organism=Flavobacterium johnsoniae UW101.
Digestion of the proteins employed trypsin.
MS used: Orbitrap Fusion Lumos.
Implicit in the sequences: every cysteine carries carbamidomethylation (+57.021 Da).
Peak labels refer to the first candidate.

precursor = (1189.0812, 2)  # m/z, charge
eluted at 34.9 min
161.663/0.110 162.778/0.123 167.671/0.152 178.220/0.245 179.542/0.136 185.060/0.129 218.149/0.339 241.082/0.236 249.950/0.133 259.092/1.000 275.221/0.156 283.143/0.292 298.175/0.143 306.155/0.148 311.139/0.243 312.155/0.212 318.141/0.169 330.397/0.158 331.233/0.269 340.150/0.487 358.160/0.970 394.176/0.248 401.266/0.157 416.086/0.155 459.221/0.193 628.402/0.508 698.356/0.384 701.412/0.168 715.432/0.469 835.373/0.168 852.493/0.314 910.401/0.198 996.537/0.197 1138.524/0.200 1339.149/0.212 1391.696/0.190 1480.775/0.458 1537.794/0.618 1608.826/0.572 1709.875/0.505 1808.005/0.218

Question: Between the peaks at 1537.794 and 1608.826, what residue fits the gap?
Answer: Difference 71.032, in line with alanine (A) (residue mass 71.037).

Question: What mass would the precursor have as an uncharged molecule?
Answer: Computed: 2376.148 Da. Method: (m/z − 1.00728) × 2.

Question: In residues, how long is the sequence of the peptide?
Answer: A total of 22 residues.

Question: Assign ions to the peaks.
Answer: 218.149 = y2, 331.233 = y3, 628.402 = y6, 715.432 = y7, 852.493 = y8, 1480.775 = y14, 1537.794 = y15, 1608.826 = y16, 1709.875 = y17, 259.092 = b2, 358.160 = b3, 241.082 = b2-H2O, 340.150 = b3-H2O, 283.143 = FY-CO internal, 298.175 = PSI internal, 311.139 = FY internal

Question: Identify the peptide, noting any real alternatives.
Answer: EEVFYTAGPNTNTTHSPSILAK [0.99]

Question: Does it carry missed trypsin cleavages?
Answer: Missed cleavages: none.

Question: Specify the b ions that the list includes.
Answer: b2 and b3.

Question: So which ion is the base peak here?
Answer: m/z 259.092 is identified as b2, representing the first 2 residues (EE), charge 1+.